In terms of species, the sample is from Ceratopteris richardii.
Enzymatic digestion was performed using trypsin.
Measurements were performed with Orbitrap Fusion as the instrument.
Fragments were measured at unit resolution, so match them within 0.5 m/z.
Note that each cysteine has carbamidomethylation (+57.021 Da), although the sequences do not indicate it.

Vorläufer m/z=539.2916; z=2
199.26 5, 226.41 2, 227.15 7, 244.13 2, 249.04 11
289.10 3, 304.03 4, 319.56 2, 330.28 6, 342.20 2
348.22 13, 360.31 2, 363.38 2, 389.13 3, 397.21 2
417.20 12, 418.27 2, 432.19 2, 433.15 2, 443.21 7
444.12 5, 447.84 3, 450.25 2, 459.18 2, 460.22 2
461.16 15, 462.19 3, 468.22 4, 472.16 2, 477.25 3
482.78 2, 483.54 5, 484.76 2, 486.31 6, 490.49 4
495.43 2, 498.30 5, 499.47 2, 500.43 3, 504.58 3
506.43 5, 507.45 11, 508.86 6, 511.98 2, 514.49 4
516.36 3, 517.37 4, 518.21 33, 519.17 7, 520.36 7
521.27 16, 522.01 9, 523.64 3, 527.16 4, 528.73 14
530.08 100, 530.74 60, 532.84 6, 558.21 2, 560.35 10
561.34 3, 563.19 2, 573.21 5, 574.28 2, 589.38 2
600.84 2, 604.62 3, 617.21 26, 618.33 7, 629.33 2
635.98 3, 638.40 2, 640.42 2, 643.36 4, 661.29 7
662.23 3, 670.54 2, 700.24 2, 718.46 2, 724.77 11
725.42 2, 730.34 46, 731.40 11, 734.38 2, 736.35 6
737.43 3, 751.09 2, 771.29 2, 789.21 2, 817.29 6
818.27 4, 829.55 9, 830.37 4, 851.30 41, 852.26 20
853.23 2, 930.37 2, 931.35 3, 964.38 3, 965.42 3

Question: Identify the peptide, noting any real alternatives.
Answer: {"M(+15.99)TVLVTGAGGR": 0.99}

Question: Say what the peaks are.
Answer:
b2: 249.04
y3: 289.10
b3: 348.22
y5: 417.20
y5 M+1: 418.27
b4-H2O: 443.21
b4: 461.16
b4 M+1: 462.19
y6: 518.21
y6 M+1: 519.17
parent-H2O²⁺: 530.08
b5: 560.35
b5 M+1: 561.34
y7: 617.21
y7 M+1: 618.33
b6-H2O: 643.36
b6: 661.29
b6 M+1: 662.23
b7: 718.46
y8: 730.34
y8 M+1: 731.40
y9: 829.55
y9 M+1: 830.37

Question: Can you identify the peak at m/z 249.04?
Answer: mz=249.04; ion=b2; description=the first 2 residues (MT), charge 1+